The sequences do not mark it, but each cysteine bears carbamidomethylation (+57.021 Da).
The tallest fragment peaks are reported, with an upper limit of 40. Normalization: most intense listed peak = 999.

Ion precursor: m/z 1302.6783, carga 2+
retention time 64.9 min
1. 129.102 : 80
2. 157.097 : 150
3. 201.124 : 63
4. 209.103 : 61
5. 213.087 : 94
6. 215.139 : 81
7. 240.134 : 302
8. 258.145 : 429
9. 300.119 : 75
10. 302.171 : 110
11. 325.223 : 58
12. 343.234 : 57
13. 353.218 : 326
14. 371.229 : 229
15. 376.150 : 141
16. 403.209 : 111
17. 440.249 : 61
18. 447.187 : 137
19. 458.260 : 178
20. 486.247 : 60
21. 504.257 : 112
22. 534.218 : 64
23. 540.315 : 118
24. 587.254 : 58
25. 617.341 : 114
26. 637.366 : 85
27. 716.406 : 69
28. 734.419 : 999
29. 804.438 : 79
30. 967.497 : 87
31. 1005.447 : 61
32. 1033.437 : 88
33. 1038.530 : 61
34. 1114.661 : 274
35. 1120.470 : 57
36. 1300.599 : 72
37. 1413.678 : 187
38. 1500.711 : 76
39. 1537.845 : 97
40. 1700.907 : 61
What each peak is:
- 129.10: a_1
- 157.10: b_1
- 201.12: int(IS)
- 209.10: int(HA)
- 213.09: int(PD)
- 215.14: int(TI)
- 240.13: b_2-H2O
- 258.15: b_2
- 300.12: int(SPD)
- 302.17: int(TIS)
- 343.23: a_3
- 353.22: b_3-H2O
- 371.23: b_3
- 376.15: int(PDY)
- 403.21: int(PPHA)
- 440.25: b_4-H2O
- 447.19: int(PDYA)
- 458.26: b_4
- 504.26: int(PPHAT)
- 540.32: y_5
- 617.34: int(PPHATL)
- 637.37: y_6
- 716.41: y_7-H2O
- 734.42: y_7
- 1114.66: y_11
- 1537.85: y_16
- 1700.91: y_17
Candidate peptides:
#1 [Carbamyl]-LTISPDYAYGATGHPGIIPPHATLV | 0.90
Molecular formula: C120H182N30O35
Calculated mass: 2603.3384 Da
Error: +1.4 ppm
Intensity explained: 82%
Precursor neutral mass: 2603.342 Da
Stretches of unproven order: P5-A8, G10-H14, P15-I18, H21-V25

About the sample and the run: The analysed material came from Homo sapiens. Sample details: clinical group: histologically normal; time: adult; material: monocytes; extract: basic reversed-phase peptide fractionation; method: basic reversed-phase fractionation, LTQ Orbitrap Elite; fraction: 04. Note that fragmentation was by HCD.